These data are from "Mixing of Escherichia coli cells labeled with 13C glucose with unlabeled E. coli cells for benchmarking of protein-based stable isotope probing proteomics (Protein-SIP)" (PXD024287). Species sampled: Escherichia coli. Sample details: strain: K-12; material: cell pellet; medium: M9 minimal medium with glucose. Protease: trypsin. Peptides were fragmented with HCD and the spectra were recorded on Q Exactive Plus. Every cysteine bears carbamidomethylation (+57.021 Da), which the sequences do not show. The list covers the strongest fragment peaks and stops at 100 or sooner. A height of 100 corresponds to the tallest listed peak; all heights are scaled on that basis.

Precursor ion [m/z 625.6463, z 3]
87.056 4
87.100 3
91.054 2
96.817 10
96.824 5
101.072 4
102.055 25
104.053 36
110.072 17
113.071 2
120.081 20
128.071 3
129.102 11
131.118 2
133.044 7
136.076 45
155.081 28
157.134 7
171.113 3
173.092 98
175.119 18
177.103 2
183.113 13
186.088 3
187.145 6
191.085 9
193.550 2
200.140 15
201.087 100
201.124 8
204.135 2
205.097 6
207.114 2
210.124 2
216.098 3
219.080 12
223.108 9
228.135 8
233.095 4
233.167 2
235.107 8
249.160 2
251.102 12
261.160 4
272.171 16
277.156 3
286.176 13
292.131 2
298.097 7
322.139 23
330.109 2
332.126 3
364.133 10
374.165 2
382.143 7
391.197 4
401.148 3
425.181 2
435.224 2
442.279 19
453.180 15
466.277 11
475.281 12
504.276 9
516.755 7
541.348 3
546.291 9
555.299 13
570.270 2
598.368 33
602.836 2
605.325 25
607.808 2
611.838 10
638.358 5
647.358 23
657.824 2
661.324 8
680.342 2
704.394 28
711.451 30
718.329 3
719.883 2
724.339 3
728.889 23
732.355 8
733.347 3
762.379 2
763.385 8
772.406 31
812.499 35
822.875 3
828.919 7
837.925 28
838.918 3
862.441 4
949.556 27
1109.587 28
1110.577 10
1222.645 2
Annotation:
* 286.176 = y3 +PGL
* 442.279 = y4 +R
* 541.348 = y5 +V
* 598.368 = y6 +G
* 711.451 = y7 +L
* 812.499 = y8 +T
* 949.556 = y9 +H
* 475.281 = y9²⁺
* 1109.587 = y10 +C
* 555.299 = y10²⁺
* 611.838 = y11²⁺ +I
* 647.358 = y12²⁺ +A
* 728.889 = y13²⁺ +Y
* 772.406 = y14²⁺ +S
* 837.925 = y15²⁺ +M
* 201.087 = b2 +AE
* 332.126 = b3 +M
* 171.113 = y2-H2O
* 466.277 = y9-H2O²⁺
* 546.291 = y10-H2O²⁺
* 602.836 = y11-H2O²⁺
* 638.358 = y12-H2O²⁺
* 719.883 = y13-H2O²⁺
* 828.919 = y15-H2O²⁺
* 401.148 = b4-H2O
* 173.092 = a2
* 155.081 = int(PG)
* 191.085 = int(MS-CO)
* 207.114 = int(YA-CO)
* 219.080 = int(MS)
* 223.108 = int(SY-CO)
* 235.107 = int(YA)
* 251.102 = int(SY)
* 298.097 = int(CH)
* 322.139 = int(SYA)
* 364.133 = int(MSY-H2O)
* 382.143 = int(MSY)
* 435.224 = int(SYAI)
* 453.180 = int(MSYA)
* 102.055 = imm. E
* 104.053 = imm. M
* 110.072 = imm. H
* 133.044 = imm. C(cam)
* 136.076 = imm. Y
Best candidate: AEMSYAICHTLGVRPGL
Confidence in the match: 99%
PTMs: only the fixed ones
Calculated mass: 1873.9179 Da
Mass error: -0.4 ppm
Bond coverage: 13 of 16
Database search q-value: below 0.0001
From protein: 5,10-methylenetetrahydrofolate reductase (metF, P0AEZ1)
Protein positions: 280-296
Neutral mass: 1873.917 Da